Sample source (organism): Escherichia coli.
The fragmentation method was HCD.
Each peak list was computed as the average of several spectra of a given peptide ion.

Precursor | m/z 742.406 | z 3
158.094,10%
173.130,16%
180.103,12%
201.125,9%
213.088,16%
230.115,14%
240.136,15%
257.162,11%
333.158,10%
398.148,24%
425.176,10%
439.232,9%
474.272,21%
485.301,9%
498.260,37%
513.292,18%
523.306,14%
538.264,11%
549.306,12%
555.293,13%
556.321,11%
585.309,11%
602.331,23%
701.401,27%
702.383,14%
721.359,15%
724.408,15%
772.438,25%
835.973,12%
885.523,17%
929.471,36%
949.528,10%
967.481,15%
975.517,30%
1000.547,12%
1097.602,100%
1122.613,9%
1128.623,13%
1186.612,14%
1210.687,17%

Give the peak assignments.
int PD (213.088), y2-H2O (257.162), int GFQ (333.158), y4 (474.272), b6-NH3 (538.264), y10 2+ (549.306), b6 (555.293), y5-NH3 (585.309), y5 (602.331), y6 (701.401), y7 (772.438), y15 2+ (835.973), y8 (885.523), y17 2+ (949.528), y9 (1000.547), y10 (1097.602), b11 (1128.623), y11 (1210.687)

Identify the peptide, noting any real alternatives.
1) AANANLGFQKLPDLAVQAQQK: 0.99

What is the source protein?
Transcription-repair-coupling factor (mfd, P30958), residues 348 to 368.

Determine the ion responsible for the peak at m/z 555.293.
m/z 555.293 is b6: the first 6 residues (AANANL), charge 1+.

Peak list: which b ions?
b6 and b11.

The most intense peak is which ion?
You are looking at y10 at m/z 1097.602, which corresponds to the last 10 residues (PDLAVQAQQK), charge 1+.